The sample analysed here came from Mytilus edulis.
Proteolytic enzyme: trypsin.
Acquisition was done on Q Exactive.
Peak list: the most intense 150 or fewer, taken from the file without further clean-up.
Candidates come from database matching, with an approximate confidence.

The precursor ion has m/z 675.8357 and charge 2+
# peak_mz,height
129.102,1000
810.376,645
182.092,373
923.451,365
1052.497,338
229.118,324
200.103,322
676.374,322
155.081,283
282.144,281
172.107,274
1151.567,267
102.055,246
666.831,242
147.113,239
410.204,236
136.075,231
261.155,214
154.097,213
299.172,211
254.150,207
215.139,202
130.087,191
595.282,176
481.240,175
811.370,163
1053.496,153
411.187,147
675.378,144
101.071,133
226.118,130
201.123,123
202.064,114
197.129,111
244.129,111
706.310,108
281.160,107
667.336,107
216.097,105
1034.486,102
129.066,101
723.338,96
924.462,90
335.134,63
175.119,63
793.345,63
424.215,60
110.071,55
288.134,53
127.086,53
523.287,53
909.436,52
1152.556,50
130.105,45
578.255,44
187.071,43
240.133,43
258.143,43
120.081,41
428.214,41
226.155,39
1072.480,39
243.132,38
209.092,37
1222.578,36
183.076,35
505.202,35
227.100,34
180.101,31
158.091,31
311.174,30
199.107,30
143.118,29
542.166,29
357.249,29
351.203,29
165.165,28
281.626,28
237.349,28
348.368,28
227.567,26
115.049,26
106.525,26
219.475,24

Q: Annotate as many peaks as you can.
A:
m/z 101.071: a1
m/z 102.055: E immonium
m/z 129.102: y1-H2O
m/z 130.087: y1-NH3
m/z 130.105: y1-H2O iso1
m/z 136.075: Y immonium
m/z 147.113: y1
m/z 172.107: a2
m/z 182.092: b2-H2O
m/z 183.076: b2-NH3
m/z 200.103: b2
m/z 201.123: IS internal
m/z 215.139: EI-CO internal
m/z 216.097: SQ internal
m/z 229.118: VE internal
m/z 243.132: EI internal
m/z 244.129: y2-NH3
m/z 261.155: y2
m/z 281.160: b3-H2O
m/z 282.144: b3-NH3
m/z 299.172: b3
m/z 335.134: NGY internal
m/z 410.204: b4-H2O
m/z 411.187: b4-NH3
m/z 424.215: y3
m/z 428.214: b4
m/z 481.240: y4
m/z 523.287: b5-H2O
m/z 578.255: y5-NH3
m/z 595.282: y5
m/z 666.831: precursor-H2O++
m/z 667.336: precursor-H2O++ iso1
m/z 706.310: y6-NH3
m/z 723.338: y6
m/z 793.345: y7-NH3
m/z 810.376: y7
m/z 909.436: b9-H2O
m/z 923.451: y8
m/z 924.462: y8 iso1
m/z 1034.486: y9-H2O
m/z 1052.497: y9
m/z 1053.496: y9 iso1
m/z 1151.567: y10

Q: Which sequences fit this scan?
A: QAVEISQNGYNK
Confidence in the match: very high

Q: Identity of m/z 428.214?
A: m/z 428.214 is identified as b4, representing the first 4 residues (QAVE), charge 1+.

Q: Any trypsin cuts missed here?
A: Count: 0.

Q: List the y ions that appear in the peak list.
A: y1, y2, y3, y4, y5, y6, y7, y8, y9 and y10.

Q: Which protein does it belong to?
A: MICOS complex subunit (MEDL_54355, A0A8S3UHE8), residues 134 to 145.